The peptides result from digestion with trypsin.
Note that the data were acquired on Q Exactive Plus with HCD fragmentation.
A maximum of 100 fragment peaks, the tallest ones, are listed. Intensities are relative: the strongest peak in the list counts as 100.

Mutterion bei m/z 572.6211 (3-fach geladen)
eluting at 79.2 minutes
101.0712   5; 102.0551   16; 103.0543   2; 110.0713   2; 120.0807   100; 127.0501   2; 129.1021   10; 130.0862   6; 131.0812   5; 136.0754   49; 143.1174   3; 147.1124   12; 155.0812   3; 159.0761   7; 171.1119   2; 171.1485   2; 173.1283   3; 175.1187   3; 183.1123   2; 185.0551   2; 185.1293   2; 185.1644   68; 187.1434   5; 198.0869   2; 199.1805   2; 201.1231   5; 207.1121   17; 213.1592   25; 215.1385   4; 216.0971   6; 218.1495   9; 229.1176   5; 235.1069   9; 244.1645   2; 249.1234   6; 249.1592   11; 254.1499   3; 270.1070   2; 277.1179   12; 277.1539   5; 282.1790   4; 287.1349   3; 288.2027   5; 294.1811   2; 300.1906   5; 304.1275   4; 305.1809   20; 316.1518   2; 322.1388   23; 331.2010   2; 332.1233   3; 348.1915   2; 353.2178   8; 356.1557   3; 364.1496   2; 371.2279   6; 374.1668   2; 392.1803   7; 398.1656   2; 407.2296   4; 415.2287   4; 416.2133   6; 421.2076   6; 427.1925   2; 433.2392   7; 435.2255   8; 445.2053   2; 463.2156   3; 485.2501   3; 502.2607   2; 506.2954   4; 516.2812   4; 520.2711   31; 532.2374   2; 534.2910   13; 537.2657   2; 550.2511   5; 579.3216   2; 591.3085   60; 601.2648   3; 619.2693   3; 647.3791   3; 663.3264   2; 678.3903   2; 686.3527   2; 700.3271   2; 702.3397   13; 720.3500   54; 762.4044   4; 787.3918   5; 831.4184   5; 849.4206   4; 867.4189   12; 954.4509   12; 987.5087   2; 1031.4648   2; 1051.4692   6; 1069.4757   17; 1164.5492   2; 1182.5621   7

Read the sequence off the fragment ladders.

In neutral form, the 3+ precursor at m/z 572.6211 has a mass of 1714.841 Da.

y fragments, read from the C-terminus, starting with one water and one proton (19.018):
y1 147.1124: +128.0946 = K
y2 218.1495: +71.0371 = A
y3 305.1809: +87.0314 = S
y4 433.2392: +128.0583 = Q
y5 520.2711: +87.0319 = S
y6 591.3085: +71.0374 = A
y7 720.3500: +129.0415 = E
y8 867.4189: +147.0689 = F
y9 954.4509: +87.0320 = S
y10 1069.4757: +115.0248 = D
y11 1182.5621: +113.0864 = L/I
Subtracting the last y ion from MH+: 533.29 = an unresolved gap

Take a proton (1.007) as the start and read the b series from the N-terminus:
b2 213.1592: +212.1519 = a mass that would fit L/I + V
b3 300.1906: +87.0314 = S
b4 371.2279: +71.0373 = A
b5 534.2910: +163.0631 = Y
b6 647.3791: +113.0881 = L/I
b7 762.4044: +115.0253 = D

What the steps support is (212.1519 Da)SAYLDSFEASQSAK; they leave the rest open. Each L may be isoleucine.

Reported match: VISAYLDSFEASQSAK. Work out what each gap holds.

VI accounts for the 212.1519 gap (calc. 212.152).
Calculated mass 1714.841 Da; observed 1714.841 Da.

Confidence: confident
Peak assignments:
ion	m/z
imm F	120.0807
a2	185.1644
y6	591.3085
y7	720.3500
imm Y	136.0754
y5	520.2711
b2	213.1592
int(SAY)	322.1388
y3	305.1809
y10	1069.4757
int(AY-CO)	207.1121
imm E	102.0551
b5	534.2910
y7-H2O	702.3397
y8	867.4189
int(FE)	277.1179
y1	147.1124
y9	954.4509
int(YL-CO)	249.1592
y1-H2O	129.1021
int(AY)	235.1069
y2	218.1495
b4-H2O	353.2178
int(ISAY)	435.2255
y11	1182.5621
y4	433.2392
int(YLD)	392.1803
int(SA)	159.0761
y4-NH3	416.2133
b4	371.2279
int(SQ)	216.0971
y10-H2O	1051.4692
y1-NH3	130.0862
int(FE-CO)	249.1234
int(SA-CO)	131.0812
b8-H2O	831.4184
y2-NH3	201.1231
imm Q	101.0712
int(LD)	229.1176
b3	300.1906
int(YL)	277.1539
b7	762.4044
y4-H2O	415.2287
b3-H2O	282.1790
a5	506.2954
b5-H2O	516.2812
int(SAY-H2O)	304.1275
int(AYLD)	463.2156
b6	647.3791
int(ASQ)	287.1349
y11-H2O	1164.5492
int(LDS)	316.1518
int(ASQS)	374.1668
int(SQ-H2O)	198.0869
y5-H2O	502.2607
int(SFE)	364.1496
int(AYL)	348.1915
y13-NH3²⁺	700.3271